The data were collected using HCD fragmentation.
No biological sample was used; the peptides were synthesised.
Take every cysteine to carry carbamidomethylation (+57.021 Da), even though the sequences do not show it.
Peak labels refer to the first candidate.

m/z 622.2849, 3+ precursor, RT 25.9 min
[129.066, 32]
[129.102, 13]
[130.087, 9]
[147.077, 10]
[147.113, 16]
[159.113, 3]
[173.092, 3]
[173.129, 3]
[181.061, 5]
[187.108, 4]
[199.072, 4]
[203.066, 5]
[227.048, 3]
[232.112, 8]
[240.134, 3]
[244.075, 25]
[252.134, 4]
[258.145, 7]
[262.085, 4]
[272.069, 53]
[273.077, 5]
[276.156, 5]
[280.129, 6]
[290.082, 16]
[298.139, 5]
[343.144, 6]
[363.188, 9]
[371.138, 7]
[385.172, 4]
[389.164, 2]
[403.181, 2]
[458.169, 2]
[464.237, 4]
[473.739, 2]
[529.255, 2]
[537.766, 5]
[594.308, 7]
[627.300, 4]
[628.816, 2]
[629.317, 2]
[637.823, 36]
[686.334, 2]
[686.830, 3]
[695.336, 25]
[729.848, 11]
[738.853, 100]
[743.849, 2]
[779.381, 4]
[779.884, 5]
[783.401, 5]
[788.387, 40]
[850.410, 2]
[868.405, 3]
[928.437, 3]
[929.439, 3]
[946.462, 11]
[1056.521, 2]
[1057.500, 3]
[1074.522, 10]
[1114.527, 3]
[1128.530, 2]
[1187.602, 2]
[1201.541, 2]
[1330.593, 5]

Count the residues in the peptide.
15 residues.

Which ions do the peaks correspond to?
y1 at 147.11, y2 at 276.16, y3 at 363.19, y4 at 464.24, y5 at 627.30, y6 at 783.40, y7 at 946.46, y7++ at 473.74, y8 at 1074.52, y8++ at 537.77, y9 at 1187.60, y9++ at 594.31, y10++ at 637.82, y11++ at 695.34, y12++ at 738.85, y13++ at 788.39, y14++ at 868.41, b2 at 290.08, y1-H2O at 129.10, y1-NH3 at 130.09, y2-H2O at 258.15, y3-H2O++ at 173.09, y7-NH3 at 929.44, y8-H2O at 1056.52, y8-NH3 at 1057.50, y8-NH3++ at 529.26, y10-H2O++ at 628.82, y11-H2O++ at 686.33, y11-NH3++ at 686.83, y12-H2O++ at 729.85, y13-H2O++ at 779.38, b2-H2O at 272.07, b3-H2O at 371.14, b4-H2O at 458.17, a2 at 262.09, VS-CO internal at 159.11, VS internal at 187.11, SD internal at 203.07, VSDS internal at 389.16, SDSL internal at 403.18, y10-H2O++ M+1 at 629.32, y13-H2O++ M+1 at 779.88

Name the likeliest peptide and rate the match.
{"ECVSDSLQYRYTSEK": "almost certain"}

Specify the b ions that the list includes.
b2.

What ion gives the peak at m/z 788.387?
The signal at m/z 788.387 is annotated y13++: the last 13 residues (VSDSLQYRYTSEK), charge 2+.